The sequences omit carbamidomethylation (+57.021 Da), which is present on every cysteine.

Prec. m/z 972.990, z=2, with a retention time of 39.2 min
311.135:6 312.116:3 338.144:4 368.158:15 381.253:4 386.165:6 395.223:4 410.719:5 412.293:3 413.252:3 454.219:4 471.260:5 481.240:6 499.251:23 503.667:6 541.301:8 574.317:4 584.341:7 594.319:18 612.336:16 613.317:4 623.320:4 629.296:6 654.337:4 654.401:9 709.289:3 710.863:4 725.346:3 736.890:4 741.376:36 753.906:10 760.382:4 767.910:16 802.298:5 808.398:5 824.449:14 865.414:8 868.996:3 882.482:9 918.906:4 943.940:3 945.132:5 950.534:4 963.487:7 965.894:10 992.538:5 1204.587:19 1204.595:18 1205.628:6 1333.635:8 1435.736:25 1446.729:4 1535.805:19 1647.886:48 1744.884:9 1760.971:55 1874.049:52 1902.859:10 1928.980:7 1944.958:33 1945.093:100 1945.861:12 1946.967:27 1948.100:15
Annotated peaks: 808.40 y7 | 865.41 y8 +G | 1204.60 y11 +PEL | 1333.64 y12 +E | 1446.73 y13 +I | 1744.88 y16 +QGL | 386.17 b4 | 499.25 b5 +L | 612.34 b6 +I | 741.38 b7 +E | 311.14 b3-H2O | 312.12 b3-NH3 | 368.16 b4-H2O | 481.24 b5-H2O | 594.32 b6-H2O | 584.34 a6 | 1944.96 precursor
Proposed peptides:
1. EAQGLIEPELGWSASTTR - 0.90
Formula: C84H133N23O30; Calculated monoisotopic mass: 1943.9589 Da; Intensity explained: 27%; Bonds covered: 7 of 17; Protein: CopY/TcrY-family transcriptional regulator (CCNA_03252, A0A0H3CCU4); Protein positions: 25-42; Observed mass: 1943.965 Da; Residues whose order the peaks leave open: E1-A2, Q3-G4, P8-L10, W12-R18

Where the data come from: This one is from Caulobacter vibrioides NA1000. Conditions of this sample: strain: NA1000; material: whole cells. For digestion, trypsin was used. MS used: timsTOF Pro.